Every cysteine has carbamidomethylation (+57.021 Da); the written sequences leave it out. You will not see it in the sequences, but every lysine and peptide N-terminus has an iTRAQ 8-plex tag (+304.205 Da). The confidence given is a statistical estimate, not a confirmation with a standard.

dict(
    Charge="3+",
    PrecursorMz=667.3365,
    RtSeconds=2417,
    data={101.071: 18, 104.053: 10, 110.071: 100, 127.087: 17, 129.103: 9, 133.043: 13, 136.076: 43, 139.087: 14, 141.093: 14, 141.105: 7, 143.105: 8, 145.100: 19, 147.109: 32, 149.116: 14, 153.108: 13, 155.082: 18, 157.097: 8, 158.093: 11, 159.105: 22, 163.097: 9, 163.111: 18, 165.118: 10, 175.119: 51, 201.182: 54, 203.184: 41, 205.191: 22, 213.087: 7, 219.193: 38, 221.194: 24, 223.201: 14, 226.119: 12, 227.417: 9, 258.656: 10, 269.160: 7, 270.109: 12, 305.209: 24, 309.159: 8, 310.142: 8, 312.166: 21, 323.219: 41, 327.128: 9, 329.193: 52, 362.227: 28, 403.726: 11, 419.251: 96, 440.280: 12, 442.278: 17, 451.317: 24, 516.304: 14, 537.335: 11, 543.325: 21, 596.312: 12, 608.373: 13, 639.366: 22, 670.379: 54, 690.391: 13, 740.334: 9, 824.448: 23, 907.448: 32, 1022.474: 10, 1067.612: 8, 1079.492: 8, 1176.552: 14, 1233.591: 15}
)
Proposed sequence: GGPPGPGPGDGCFTLPGR
How sure: 0.99
Modified residues: only the fixed ones; Calculated mass: 1998.9888 Da; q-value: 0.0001; From protein: ARVCF delta catenin family member (ARVCF, A0A452EPQ7); Taxon: Capra hircus; Precursor neutral mass: 1998.988 Da; Residues the ladder does not order: P4-G5, G11-C12, P16-G17
Assignments:
133.043  immonium C(cam)
158.093  y1-NH3
175.119  y1
270.109  internal PGD
312.166  y3-NH3
327.128  internal GPGD
329.193  y3
362.227  b1
419.251  b2
442.278  y4
516.304  b3
543.325  y5
670.379  b5
690.391  y6
824.448  b7
907.448  y8
1022.474  y9
1079.492  y10
1176.552  y11
1233.591  y12

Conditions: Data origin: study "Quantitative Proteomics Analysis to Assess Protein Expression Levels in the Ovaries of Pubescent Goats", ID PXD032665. Sampled organism(s): Capra hircus. The protease used was trypsin. The measurements were made on Q Exactive HF.